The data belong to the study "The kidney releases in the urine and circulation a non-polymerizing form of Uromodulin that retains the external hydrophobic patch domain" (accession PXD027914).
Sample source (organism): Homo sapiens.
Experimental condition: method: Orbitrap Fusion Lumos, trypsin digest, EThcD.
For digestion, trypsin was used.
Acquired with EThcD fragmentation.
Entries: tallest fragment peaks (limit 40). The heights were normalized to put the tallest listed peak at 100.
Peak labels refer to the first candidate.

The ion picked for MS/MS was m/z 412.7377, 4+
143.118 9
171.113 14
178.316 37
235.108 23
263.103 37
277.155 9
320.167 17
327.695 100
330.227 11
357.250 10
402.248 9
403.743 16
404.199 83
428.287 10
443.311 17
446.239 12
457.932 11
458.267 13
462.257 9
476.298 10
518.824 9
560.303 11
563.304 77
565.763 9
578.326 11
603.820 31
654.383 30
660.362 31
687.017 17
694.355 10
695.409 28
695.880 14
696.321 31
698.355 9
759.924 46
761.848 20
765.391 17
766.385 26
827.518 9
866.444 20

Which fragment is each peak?
c14^2: 759.924
c11^2: 603.820
c12^2: 660.362
c8: 866.444
z4: 443.311
c13^2: 695.880
y13^3 13C: 458.267
y13^3: 457.932
z11^2: 578.326
z3: 330.227
c10^2: 560.303
z9^2: 476.298
c6: 698.355
b2: 277.155

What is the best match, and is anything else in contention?
1. IYISGM[Oxidation]APRPSLAKK [confident]

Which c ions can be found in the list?
c6, c8, c10, c11, c12, c13 and c14.

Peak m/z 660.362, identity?
m/z 660.362 is labelled c12^2, which refers to the first 12 residues (IYISGMAPRPSL), charge 2+.

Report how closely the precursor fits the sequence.
The expected m/z is 412.7367, making the error +2.4 ppm.